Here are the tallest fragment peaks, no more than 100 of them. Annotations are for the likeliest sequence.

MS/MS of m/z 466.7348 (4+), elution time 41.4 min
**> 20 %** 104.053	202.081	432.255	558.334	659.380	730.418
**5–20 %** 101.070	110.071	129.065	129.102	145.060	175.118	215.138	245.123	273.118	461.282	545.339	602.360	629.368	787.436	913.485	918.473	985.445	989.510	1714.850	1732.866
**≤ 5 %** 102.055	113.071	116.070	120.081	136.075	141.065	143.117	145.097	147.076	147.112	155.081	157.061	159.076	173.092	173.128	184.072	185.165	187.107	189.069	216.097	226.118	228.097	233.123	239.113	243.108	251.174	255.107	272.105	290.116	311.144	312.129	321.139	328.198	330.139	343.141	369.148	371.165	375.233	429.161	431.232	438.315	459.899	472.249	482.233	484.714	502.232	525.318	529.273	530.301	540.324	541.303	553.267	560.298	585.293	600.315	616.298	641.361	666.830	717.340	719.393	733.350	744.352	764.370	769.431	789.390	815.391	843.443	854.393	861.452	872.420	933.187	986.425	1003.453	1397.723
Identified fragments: y1 +R = 175.12 | y4 +GTK = 461.28 | y5 +P = 558.33 | y6 +A = 629.37 | y7 +T = 730.42 | y8 +M = 861.45 | y8(2+) = 431.23 | y9 +G = 918.47 | y10 +A = 989.51 | y14(2+) = 666.83 | y18 = 1732.87 | b2 +MG = 189.07 | b3 +T = 290.12 | b11 = 1003.45 | b11(2+) = 502.23 | y5-18 = 540.32 | y5-17 = 541.30 | y8-18 = 843.44 | y18-18 = 1714.85 | b3-18 = 272.11 | b11-18 = 985.45 | b11-17 = 986.43 | internal-GA = 129.07 | internal-GT-18 = 141.07 | internal-TA-28 = 145.10 | internal-PG = 155.08 | internal-GT = 159.08 | internal-TA = 173.09 | internal-TN = 216.10 | internal-APG = 226.12 | internal-GTN-18 = 255.11 | internal-GTN = 273.12 | immonium Q = 101.07 | immonium M = 104.05
Candidate sequences:
#1 MGTNKGASQAGMTAPGTKR - 0.99
Modified residues: none
Cleavages seen: 12 of 18
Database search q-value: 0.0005
Neutral mass: 1862.910 Da

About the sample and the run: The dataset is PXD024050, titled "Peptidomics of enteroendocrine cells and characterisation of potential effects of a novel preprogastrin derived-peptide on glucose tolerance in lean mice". Sample origin: Mus musculus. No protease step here; the peptides were measured undigested. MS instrument: Q Exactive.